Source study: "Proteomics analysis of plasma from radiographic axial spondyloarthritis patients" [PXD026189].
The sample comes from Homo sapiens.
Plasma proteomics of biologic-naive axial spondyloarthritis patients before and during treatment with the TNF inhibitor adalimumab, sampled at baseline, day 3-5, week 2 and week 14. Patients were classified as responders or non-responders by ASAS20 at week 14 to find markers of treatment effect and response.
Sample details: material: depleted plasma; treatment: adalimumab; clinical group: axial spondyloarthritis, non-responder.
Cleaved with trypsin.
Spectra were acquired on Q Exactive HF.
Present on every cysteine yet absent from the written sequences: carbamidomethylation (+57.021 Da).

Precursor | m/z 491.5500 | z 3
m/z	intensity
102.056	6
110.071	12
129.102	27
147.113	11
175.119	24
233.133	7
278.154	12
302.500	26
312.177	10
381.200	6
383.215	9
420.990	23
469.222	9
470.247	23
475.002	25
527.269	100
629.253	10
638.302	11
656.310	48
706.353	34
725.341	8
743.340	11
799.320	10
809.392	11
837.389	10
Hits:
1. M[Oxidation]LHACTSEGSAHR 99%
Formula: C57H93N21O21S2 | Precursor mass error: -1.0 ppm | Explained intensity: 60% | Bonds covered: 9 of 12 | Protein match: Hepatocyte growth factor activator serine protease (HGFAC, Q04756) | Residues the ladder does not order: M1-A4
Assignments:
527.269 y5
656.310 y6
175.119 y1
470.247 y4
110.071 immonium H
638.302 y6-H2O
743.340 y7
799.320 b7-H2O
312.177 y2
629.253 b5
383.215 y3
469.222 b4
233.133 a2
102.056 immonium E